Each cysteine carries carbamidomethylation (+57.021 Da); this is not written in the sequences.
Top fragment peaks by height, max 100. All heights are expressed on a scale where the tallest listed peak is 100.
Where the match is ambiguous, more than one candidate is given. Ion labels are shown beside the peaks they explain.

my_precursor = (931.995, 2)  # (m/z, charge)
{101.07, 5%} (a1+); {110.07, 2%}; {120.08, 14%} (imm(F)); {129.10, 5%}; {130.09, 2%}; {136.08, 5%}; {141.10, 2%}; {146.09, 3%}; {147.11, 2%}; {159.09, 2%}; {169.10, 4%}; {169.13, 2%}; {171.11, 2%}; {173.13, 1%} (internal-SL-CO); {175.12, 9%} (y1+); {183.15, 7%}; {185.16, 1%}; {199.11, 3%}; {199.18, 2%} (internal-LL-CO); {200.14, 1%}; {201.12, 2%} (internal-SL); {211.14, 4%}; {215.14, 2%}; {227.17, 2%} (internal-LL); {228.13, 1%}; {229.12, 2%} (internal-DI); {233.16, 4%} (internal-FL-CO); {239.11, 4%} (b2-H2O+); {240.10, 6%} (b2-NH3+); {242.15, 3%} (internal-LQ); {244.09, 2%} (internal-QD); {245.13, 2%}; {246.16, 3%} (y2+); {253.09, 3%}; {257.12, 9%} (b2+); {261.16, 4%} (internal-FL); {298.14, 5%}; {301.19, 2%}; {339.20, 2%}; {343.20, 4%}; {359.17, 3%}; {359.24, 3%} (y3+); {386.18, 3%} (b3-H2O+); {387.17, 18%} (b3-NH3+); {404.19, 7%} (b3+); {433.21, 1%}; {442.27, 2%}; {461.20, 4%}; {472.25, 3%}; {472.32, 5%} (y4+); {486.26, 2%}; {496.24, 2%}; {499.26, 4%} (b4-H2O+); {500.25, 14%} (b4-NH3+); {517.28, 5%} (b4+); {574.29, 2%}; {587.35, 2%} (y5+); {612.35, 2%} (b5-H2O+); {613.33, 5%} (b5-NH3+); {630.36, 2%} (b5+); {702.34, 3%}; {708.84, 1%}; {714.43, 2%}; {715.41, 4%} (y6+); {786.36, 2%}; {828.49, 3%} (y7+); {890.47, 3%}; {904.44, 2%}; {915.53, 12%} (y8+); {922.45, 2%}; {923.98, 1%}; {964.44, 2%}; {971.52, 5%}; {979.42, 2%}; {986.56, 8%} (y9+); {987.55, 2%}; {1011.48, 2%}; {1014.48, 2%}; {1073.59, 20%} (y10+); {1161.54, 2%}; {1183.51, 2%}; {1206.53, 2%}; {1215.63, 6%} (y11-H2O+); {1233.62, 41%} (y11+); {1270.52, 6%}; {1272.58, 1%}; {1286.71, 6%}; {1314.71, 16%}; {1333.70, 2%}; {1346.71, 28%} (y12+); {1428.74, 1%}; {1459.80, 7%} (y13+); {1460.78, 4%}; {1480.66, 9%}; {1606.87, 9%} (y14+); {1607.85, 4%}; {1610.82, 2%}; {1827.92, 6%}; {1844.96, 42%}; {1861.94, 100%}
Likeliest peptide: QQFLLCSASLQDIIAR, 0.99
Modified residues: only the fixed ones | Calculated mass: 1861.9720 Da | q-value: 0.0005 | Stretches of unproven order: none

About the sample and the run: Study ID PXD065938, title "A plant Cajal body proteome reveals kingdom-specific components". Sample origin: Nicotiana benthamiana. Sample conditions: material: leaf nuclear fractions and isolated Cajal bodies; extract: fluorescence-activated sorted nuclei and particles, crosslink reversed; method: label-free, Orbitrap Exploris 480, top20 HCD; pooled peak list. Cleavage enzyme: trypsin. Fragments with a clear isotope pattern were recalculated as singly charged ions.